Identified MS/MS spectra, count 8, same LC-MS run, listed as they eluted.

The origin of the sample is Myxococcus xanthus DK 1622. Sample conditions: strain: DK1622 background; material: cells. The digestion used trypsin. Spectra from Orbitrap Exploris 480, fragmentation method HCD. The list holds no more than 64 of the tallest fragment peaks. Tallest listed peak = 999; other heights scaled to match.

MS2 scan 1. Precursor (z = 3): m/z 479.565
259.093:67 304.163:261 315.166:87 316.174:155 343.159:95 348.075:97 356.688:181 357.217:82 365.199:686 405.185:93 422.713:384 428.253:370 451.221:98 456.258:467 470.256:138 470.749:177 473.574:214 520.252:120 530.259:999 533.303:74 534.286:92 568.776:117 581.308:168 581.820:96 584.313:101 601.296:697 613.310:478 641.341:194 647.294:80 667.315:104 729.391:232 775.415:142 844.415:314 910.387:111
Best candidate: HAELSEEGGAPPSR
ID confidence: probable
Alternative assignments: -
PTMs: none; Molecular formula: C59H93N19O23; From protein: Aha1 domain protein (MXAN_0676, Q1DEH9)
Fragment annotation:
259.093 67 n/a
304.163 261 n/a
315.166 87 n/a
316.174 155 n/a
343.159 95 n/a
348.075 97 n/a
356.688 181 n/a
357.217 82 n/a
365.199 686 n/a
405.185 93 n/a
422.713 384 n/a
428.253 370 n/a
451.221 98 b4
456.258 467 y4
470.256 138 n/a
470.749 177 n/a
473.574 214 n/a
520.252 120 b5-H2O
530.259 999 n/a
533.303 74 n/a
534.286 92 n/a
568.776 117 n/a
581.308 168 n/a
581.820 96 n/a
584.313 101 y6
601.296 697 n/a
613.310 478 n/a
641.341 194 y7
647.294 80 n/a
667.315 104 b6
729.391 232 n/a
775.415 142 n/a
844.415 314 n/a
910.387 111 b9

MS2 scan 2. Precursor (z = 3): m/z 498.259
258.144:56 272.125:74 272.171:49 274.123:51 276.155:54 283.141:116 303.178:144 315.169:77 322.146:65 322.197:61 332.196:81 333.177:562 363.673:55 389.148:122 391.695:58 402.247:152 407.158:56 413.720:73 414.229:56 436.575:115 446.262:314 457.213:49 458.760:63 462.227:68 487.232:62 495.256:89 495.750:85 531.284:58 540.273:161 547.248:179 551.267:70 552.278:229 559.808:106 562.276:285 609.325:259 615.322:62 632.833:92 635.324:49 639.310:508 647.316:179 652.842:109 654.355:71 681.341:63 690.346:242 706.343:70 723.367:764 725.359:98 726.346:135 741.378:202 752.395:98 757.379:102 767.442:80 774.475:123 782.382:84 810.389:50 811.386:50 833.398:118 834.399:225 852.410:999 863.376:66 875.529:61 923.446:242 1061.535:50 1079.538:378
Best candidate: LDGKPETLSGYQGK
ID confidence: secure
Alternative assignments: -
PTMs: none; Molecular formula: C65H105N17O23; From protein: Glutathione peroxidase (MXAN_2389, Q1D9R4)
Fragment annotation:
258.144 56 a3
272.125 74 n/a
272.171 49 n/a
274.123 51 n/a
276.155 54 n/a
283.141 116 n/a
303.178 144 n/a
315.169 77 y3-NH3
322.146 65 n/a
322.197 61 n/a
332.196 81 y3
333.177 562 n/a
363.673 55 n/a
389.148 122 n/a
391.695 58 n/a
402.247 152 n/a
407.158 56 n/a
413.720 73 n/a
414.229 56 n/a
436.575 115 n/a
446.262 314 n/a
457.213 49 n/a
458.760 63 n/a
462.227 68 n/a
487.232 62 n/a
495.256 89 y4
495.750 85 n/a
531.284 58 n/a
540.273 161 y10++
547.248 179 n/a
551.267 70 n/a
552.278 229 y5
559.808 106 n/a
562.276 285 n/a
609.325 259 n/a
615.322 62 n/a
632.833 92 y12++
635.324 49 n/a
639.310 508 y6
647.316 179 n/a
652.842 109 n/a
654.355 71 n/a
681.341 63 y13-H2O++
690.346 242 y13++
706.343 70 n/a
723.367 764 b7-H2O
725.359 98 n/a
726.346 135 n/a
741.378 202 b7
752.395 98 y7
757.379 102 n/a
767.442 80 n/a
774.475 123 n/a
782.382 84 n/a
810.389 50 n/a
811.386 50 n/a
833.398 118 n/a
834.399 225 n/a
852.410 999 n/a
863.376 66 n/a
875.529 61 n/a
923.446 242 n/a
1061.535 50 y10-H2O
1079.538 378 y10
Likely interfering peptide: AAENYLGEK (2+, m/z 497.75): 272.125: b3 | 276.155: y2 | 333.177: y3 | 446.262: y4 | 609.325: y5 | 852.410: y7 | 923.446: y8

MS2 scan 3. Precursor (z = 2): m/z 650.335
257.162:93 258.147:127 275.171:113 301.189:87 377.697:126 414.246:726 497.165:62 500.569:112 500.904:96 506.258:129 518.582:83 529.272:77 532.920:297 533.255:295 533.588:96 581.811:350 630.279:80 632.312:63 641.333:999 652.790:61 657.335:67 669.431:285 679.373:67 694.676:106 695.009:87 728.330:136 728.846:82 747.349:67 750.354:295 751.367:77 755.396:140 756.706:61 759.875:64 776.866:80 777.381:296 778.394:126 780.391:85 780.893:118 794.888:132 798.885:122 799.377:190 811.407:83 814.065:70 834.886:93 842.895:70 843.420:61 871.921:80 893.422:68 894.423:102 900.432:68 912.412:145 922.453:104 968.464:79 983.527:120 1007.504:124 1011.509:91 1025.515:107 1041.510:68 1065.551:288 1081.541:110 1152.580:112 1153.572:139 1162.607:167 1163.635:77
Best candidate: HPGESISGFIQK
ID confidence: secure
Alternative assignments: -
PTMs: none; Molecular formula: C58H90N16O18; From protein: Transcriptional regulator (MXAN_5814, Q1D072)
Fragment annotation:
257.162 93 y2-H2O
258.147 127 y2-NH3
275.171 113 y2
301.189 87 n/a
377.697 126 n/a
414.246 726 n/a
497.165 62 n/a
500.569 112 n/a
500.904 96 n/a
506.258 129 n/a
518.582 83 n/a
529.272 77 n/a
532.920 297 n/a
533.255 295 n/a
533.588 96 n/a
581.811 350 y11++
630.279 80 n/a
632.312 63 n/a
641.333 999 precursor-H2O++
652.790 61 n/a
657.335 67 n/a
669.431 285 n/a
679.373 67 y6
694.676 106 n/a
695.009 87 n/a
728.330 136 n/a
728.846 82 n/a
747.349 67 b8-H2O
750.354 295 n/a
751.367 77 n/a
755.396 140 n/a
756.706 61 n/a
759.875 64 n/a
776.866 80 n/a
777.381 296 n/a
778.394 126 n/a
780.391 85 n/a
780.893 118 n/a
794.888 132 n/a
798.885 122 n/a
799.377 190 n/a
811.407 83 n/a
814.065 70 n/a
834.886 93 n/a
842.895 70 n/a
843.420 61 n/a
871.921 80 n/a
893.422 68 n/a
894.423 102 b9-H2O
900.432 68 n/a
912.412 145 b9
922.453 104 n/a
968.464 79 n/a
983.527 120 n/a
1007.504 124 b10-H2O
1011.509 91 n/a
1025.515 107 b10
1041.510 68 n/a
1065.551 288 y10
1081.541 110 n/a
1152.580 112 n/a
1153.572 139 b11
1162.607 167 y11
1163.635 77 n/a

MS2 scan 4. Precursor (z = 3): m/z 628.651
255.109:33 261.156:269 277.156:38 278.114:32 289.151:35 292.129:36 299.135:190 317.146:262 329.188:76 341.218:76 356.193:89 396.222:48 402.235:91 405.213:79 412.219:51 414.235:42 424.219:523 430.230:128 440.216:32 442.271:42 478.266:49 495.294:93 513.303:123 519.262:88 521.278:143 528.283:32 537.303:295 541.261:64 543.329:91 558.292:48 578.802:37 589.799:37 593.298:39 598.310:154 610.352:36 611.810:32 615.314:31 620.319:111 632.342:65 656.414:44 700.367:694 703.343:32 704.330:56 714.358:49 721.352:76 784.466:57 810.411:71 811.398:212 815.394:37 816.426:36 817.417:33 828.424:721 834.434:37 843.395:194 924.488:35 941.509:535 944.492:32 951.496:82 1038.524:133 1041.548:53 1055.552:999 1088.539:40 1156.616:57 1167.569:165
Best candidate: NRAEATAEPC[Carbamidomethyl]GAITLPGR
ID confidence: probable
Alternative assignments: -
PTMs: carbamidomethylation on C10; Molecular formula: C77H130N26O27S; From protein: Serine/threonine-protein kinase pkn2 (pkn2, P54736)
Fragment annotation:
255.109 33 n/a
261.156 269 n/a
277.156 38 n/a
278.114 32 n/a
289.151 35 n/a
292.129 36 n/a
299.135 190 n/a
317.146 262 n/a
329.188 76 y3
341.218 76 n/a
356.193 89 n/a
396.222 48 n/a
402.235 91 n/a
405.213 79 n/a
412.219 51 n/a
414.235 42 n/a
424.219 523 n/a
430.230 128 n/a
440.216 32 n/a
442.271 42 y4
478.266 49 n/a
495.294 93 n/a
513.303 123 n/a
519.262 88 n/a
521.278 143 y10++
528.283 32 n/a
537.303 295 n/a
541.261 64 n/a
543.329 91 y5
558.292 48 n/a
578.802 37 n/a
589.799 37 n/a
593.298 39 n/a
598.310 154 n/a
610.352 36 n/a
611.810 32 n/a
615.314 31 n/a
620.319 111 n/a
632.342 65 n/a
656.414 44 y6
700.367 694 n/a
703.343 32 n/a
704.330 56 n/a
714.358 49 b7
721.352 76 n/a
784.466 57 y8
810.411 71 n/a
811.398 212 n/a
815.394 37 a8
816.426 36 n/a
817.417 33 n/a
828.424 721 n/a
834.434 37 n/a
843.395 194 b8
924.488 35 n/a
941.509 535 n/a
944.492 32 y9
951.496 82 n/a
1038.524 133 n/a
1041.548 53 y10
1055.552 999 n/a
1088.539 40 n/a
1156.616 57 n/a
1167.569 165 n/a
Likely interfering peptide: TTNLQYIYNK (2+, m/z 629.33): 261.156: y2 | 317.146: b3 | 424.219: y3 | 430.230: b4 | 537.303: y4 | 700.367: y5 | 721.352: b6 | 828.424: y6 | 834.434: b7 | 941.509: y7 | 1055.552: y8

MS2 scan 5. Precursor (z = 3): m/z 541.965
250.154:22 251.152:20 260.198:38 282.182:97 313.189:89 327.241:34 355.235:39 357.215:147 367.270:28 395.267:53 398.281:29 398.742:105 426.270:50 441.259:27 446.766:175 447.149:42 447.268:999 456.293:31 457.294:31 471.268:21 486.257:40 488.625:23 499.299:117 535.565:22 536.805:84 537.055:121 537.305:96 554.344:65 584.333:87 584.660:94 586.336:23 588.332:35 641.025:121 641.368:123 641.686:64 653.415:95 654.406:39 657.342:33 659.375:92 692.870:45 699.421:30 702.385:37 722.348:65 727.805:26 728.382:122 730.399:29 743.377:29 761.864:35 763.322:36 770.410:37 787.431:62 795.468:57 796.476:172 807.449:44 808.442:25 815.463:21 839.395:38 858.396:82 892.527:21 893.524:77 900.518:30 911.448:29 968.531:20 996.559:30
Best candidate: RGQVLVIDDEPAVGR
ID confidence: probable
Alternative assignments: -
PTMs: none; Molecular formula: C69H118N22O23; From protein: histidine kinase (MXAN_0095, Q1DG45)
Fragment annotation:
250.154 22 y5++
251.152 20 n/a
260.198 38 n/a
282.182 97 n/a
313.189 89 n/a
327.241 34 n/a
355.235 39 n/a
357.215 147 n/a
367.270 28 n/a
395.267 53 n/a
398.281 29 n/a
398.742 105 n/a
426.270 50 n/a
441.259 27 b4
446.766 175 n/a
447.149 42 n/a
447.268 999 n/a
456.293 31 n/a
457.294 31 n/a
471.268 21 n/a
486.257 40 n/a
488.625 23 n/a
499.299 117 y5
535.565 22 n/a
536.805 84 n/a
537.055 121 n/a
537.305 96 b5-NH3
554.344 65 b5
584.333 87 n/a
584.660 94 n/a
586.336 23 n/a
588.332 35 n/a
641.025 121 n/a
641.368 123 n/a
641.686 64 n/a
653.415 95 b6
654.406 39 n/a
657.342 33 n/a
659.375 92 n/a
692.870 45 n/a
699.421 30 n/a
702.385 37 n/a
722.348 65 n/a
727.805 26 n/a
728.382 122 n/a
730.399 29 n/a
743.377 29 y7
761.864 35 n/a
763.322 36 n/a
770.410 37 n/a
787.431 62 n/a
795.468 57 n/a
796.476 172 n/a
807.449 44 n/a
808.442 25 n/a
815.463 21 n/a
839.395 38 n/a
858.396 82 y8
892.527 21 n/a
893.524 77 n/a
900.518 30 n/a
911.448 29 n/a
968.531 20 n/a
996.559 30 b9
Likely interfering peptide: ALIQAGVDAVK (2+, m/z 542.82): 426.270: b4 | 659.375: y7 | 787.431: y8 | 900.518: y9

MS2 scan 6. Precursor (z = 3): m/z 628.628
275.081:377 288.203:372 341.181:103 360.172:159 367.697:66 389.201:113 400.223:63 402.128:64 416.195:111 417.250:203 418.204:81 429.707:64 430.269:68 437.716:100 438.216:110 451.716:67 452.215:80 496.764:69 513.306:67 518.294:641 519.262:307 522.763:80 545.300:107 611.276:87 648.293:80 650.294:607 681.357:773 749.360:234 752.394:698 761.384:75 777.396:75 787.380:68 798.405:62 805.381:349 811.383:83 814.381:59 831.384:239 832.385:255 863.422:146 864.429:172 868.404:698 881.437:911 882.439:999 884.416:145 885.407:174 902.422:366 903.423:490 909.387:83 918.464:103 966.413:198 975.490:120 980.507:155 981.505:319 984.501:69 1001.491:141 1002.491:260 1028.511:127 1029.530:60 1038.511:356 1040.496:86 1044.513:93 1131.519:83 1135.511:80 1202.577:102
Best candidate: LEGHDGPVLGC[Carbamidomethyl]VMTADGR
ID confidence: probable
Alternative assignments: -
PTMs: carbamidomethylation on C11; Molecular formula: C77H126N24O27S2; From protein: WD domain, G-beta repeat protein (MXAN_4130, Q1D4W8)
Fragment annotation:
275.081 377 n/a
288.203 372 n/a
341.181 103 n/a
360.172 159 n/a
367.697 66 n/a
389.201 113 n/a
400.223 63 n/a
402.128 64 n/a
416.195 111 n/a
417.250 203 n/a
418.204 81 y4
429.707 64 n/a
430.269 68 n/a
437.716 100 n/a
438.216 110 n/a
451.716 67 n/a
452.215 80 n/a
496.764 69 n/a
513.306 67 n/a
518.294 641 n/a
519.262 307 n/a
522.763 80 n/a
545.300 107 n/a
611.276 87 n/a
648.293 80 n/a
650.294 607 y6
681.357 773 n/a
749.360 234 y7
752.394 698 n/a
761.384 75 n/a
777.396 75 n/a
787.380 68 b8-H2O
798.405 62 n/a
805.381 349 b8
811.383 83 n/a
814.381 59 n/a
831.384 239 n/a
832.385 255 n/a
863.422 146 n/a
864.429 172 n/a
868.404 698 n/a
881.437 911 n/a
882.439 999 n/a
884.416 145 n/a
885.407 174 n/a
902.422 366 n/a
903.423 490 n/a
909.387 83 y8
918.464 103 b9
966.413 198 y9
975.490 120 b10
980.507 155 n/a
981.505 319 n/a
984.501 69 n/a
1001.491 141 n/a
1002.491 260 n/a
1028.511 127 n/a
1029.530 60 n/a
1038.511 356 n/a
1040.496 86 n/a
1044.513 93 n/a
1131.519 83 n/a
1135.511 80 b11
1202.577 102 n/a

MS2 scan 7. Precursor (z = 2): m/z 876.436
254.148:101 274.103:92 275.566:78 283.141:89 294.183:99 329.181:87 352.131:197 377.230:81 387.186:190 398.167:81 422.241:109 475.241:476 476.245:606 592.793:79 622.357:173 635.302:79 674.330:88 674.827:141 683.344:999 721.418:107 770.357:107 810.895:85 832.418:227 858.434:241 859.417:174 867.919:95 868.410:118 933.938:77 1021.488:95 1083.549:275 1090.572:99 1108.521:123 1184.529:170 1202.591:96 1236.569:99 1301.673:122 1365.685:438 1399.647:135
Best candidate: LSADPNATM[Oxidation]NVSLQFK
ID confidence: probable
Alternative assignments: -
PTMs: oxidation on M9; Molecular formula: C75H122N20O26S; From protein: Type VI secretion system-associated protein (MXAN_4807, Q1D305)
Fragment annotation:
254.148 101 b3-H2O
274.103 92 int. SAD
275.566 78 n/a
283.141 89 int. PNA
294.183 99 y2
329.181 87 int. SLQ
352.131 197 n/a
377.230 81 n/a
387.186 190 b4
398.167 81 int. ADPN
422.241 109 y3
475.241 476 n/a
476.245 606 n/a
592.793 79 n/a
622.357 173 y5
635.302 79 n/a
674.330 88 y12-H2O++
674.827 141 y12-NH3++
683.344 999 y12++
721.418 107 y6
770.357 107 b8
810.895 85 y15-H2O++
832.418 227 n/a
858.434 241 n/a
859.417 174 n/a
867.919 95 precursor-NH3++
868.410 118 n/a
933.938 77 n/a
1021.488 95 n/a
1083.549 275 y9
1090.572 99 n/a
1108.521 123 n/a
1184.529 170 n/a
1202.591 96 n/a
1236.569 99 n/a
1301.673 122 n/a
1365.685 438 y12
1399.647 135 n/a

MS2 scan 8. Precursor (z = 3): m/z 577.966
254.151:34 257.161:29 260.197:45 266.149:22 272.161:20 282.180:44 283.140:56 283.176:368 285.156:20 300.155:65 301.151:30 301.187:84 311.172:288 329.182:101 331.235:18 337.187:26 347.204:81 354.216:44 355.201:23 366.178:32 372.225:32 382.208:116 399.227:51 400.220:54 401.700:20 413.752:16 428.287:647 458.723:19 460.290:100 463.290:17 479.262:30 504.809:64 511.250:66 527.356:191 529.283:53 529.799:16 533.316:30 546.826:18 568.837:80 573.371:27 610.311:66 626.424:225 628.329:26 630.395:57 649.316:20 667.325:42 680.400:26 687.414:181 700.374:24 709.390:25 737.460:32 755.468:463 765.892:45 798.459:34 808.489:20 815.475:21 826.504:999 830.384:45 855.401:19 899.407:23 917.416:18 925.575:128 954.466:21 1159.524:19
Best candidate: EVHLMGYSQGGLITAR
ID confidence: probable
Alternative assignments: -
PTMs: none; Molecular formula: C75H122N22O23S; From protein: DUF676 domain-containing protein (MXAN_6207, Q1CZ35)
Fragment annotation:
254.151 34 n/a
257.161 29 n/a
260.197 45 n/a
266.149 22 n/a
272.161 20 n/a
282.180 44 n/a
283.140 56 n/a
283.176 368 n/a
285.156 20 n/a
300.155 65 n/a
301.151 30 n/a
301.187 84 n/a
311.172 288 n/a
329.182 101 n/a
331.235 18 n/a
337.187 26 n/a
347.204 81 y3
354.216 44 n/a
355.201 23 n/a
366.178 32 b3
372.225 32 n/a
382.208 116 n/a
399.227 51 n/a
400.220 54 n/a
401.700 20 n/a
413.752 16 n/a
428.287 647 n/a
458.723 19 n/a
460.290 100 y4
463.290 17 n/a
479.262 30 b4
504.809 64 n/a
511.250 66 n/a
527.356 191 n/a
529.283 53 n/a
529.799 16 n/a
533.316 30 n/a
546.826 18 n/a
568.837 80 n/a
573.371 27 y5
610.311 66 n/a
626.424 225 n/a
628.329 26 n/a
630.395 57 y6
649.316 20 b6-H2O
667.325 42 b6
680.400 26 n/a
687.414 181 y7
700.374 24 n/a
709.390 25 n/a
737.460 32 n/a
755.468 463 n/a
765.892 45 n/a
798.459 34 n/a
808.489 20 n/a
815.475 21 y8
826.504 999 n/a
830.384 45 b7
855.401 19 n/a
899.407 23 b8-H2O
917.416 18 b8
925.575 128 n/a
954.466 21 n/a
1159.524 19 b11
Likely interfering peptide: AGTVAEVVPALK (2+, m/z 577.84): 260.197: y2 | 329.182: b4 | 331.235: y3 | 400.220: b5 | 428.287: y4 | 527.356: y5 | 626.424: y6 | 628.329: b7 | 755.468: y7 | 826.504: y8 | 925.575: y9